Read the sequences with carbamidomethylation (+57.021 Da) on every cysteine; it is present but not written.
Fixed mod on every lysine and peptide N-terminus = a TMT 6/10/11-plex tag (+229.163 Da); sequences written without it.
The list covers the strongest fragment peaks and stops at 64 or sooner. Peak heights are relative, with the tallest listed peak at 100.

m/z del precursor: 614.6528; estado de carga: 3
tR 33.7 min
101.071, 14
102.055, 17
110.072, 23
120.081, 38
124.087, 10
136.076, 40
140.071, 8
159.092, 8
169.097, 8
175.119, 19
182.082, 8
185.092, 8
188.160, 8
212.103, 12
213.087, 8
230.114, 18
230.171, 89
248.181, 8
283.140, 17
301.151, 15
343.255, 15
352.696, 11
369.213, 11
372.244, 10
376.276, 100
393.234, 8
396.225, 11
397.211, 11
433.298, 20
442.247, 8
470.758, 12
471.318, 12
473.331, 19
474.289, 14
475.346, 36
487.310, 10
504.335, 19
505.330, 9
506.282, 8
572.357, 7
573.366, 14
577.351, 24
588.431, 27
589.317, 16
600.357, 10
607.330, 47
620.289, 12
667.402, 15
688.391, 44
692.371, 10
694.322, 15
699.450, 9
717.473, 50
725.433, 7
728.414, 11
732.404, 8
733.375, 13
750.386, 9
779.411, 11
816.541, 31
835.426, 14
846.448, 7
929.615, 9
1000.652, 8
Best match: IMVDM[Oxidation]LDSDGSGK (prob. 0.99)
Formula: C71[13C]8H134N16[15N]2O27S2
Calculated mass: 1840.9316 Da
Mass error: +2.7 ppm
Matched intensity: 29%
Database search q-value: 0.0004
Neutral mass: 1840.937 Da
Matched peaks: 376.276 = y1 +K, 433.298 = y2 +G, 577.351 = y4 +GS, 779.411 = y6 +SD, 343.255 = b1 +I, 573.366 = b3 +MV, 688.391 = b4 +D, 835.426 = b5 +M[Oxidation], 230.171 = intact tag

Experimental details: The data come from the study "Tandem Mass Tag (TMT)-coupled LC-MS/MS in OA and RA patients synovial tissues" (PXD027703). The sample derives from Homo sapiens. Recorded for this sample: run type: fraction series; material: synovial tissue; mixed groups: rheumatoid arthritis pools and osteoarthritis pools; extract: high pH reversed-phase peptide fraction. Peptides were produced with trypsin as the protease. Acquisition: HCD on Q Exactive.